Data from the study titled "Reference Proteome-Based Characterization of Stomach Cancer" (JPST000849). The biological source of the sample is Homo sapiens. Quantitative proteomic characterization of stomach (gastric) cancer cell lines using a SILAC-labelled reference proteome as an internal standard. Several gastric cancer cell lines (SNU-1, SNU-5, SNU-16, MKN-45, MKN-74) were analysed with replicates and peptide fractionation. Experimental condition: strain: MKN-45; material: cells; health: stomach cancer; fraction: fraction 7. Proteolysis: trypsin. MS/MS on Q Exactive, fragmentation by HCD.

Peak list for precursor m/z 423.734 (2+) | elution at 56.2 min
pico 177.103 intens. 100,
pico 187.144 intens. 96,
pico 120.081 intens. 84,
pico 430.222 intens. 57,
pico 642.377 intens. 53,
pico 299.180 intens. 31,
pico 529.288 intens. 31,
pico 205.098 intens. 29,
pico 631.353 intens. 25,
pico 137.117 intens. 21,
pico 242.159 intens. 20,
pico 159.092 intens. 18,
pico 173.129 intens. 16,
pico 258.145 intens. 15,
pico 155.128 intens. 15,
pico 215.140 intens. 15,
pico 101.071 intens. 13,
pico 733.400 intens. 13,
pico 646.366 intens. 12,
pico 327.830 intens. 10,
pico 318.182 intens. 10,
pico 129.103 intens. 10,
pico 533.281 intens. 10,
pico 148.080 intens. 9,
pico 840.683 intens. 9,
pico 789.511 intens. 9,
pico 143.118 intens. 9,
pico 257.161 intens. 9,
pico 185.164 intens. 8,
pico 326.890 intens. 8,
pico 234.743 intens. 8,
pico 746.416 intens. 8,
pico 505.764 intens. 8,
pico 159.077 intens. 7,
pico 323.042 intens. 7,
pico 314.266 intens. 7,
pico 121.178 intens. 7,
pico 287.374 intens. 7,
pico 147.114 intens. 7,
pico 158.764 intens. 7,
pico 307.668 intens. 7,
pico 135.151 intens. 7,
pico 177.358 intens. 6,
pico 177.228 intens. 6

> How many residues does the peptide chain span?
Residues: 8.

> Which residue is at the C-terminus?
K, lysine.

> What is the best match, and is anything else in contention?
- GFLVMGSK(+8) - confident, 99%

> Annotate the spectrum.
m/z 120.081: Imm-F
m/z 137.117: y1-H2O+
m/z 155.128: y1+
m/z 177.103: a2+
m/z 205.098: b2+
m/z 242.159: y2+
m/z 299.180: y3+
m/z 318.182: b3+
m/z 430.222: y4+
m/z 529.288: y5+
m/z 642.377: y6+

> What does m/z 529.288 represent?
Assignment for m/z 529.288: y5+, i.e. the last 5 residues (VMGSK), charge 1+.

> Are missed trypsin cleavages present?
None present.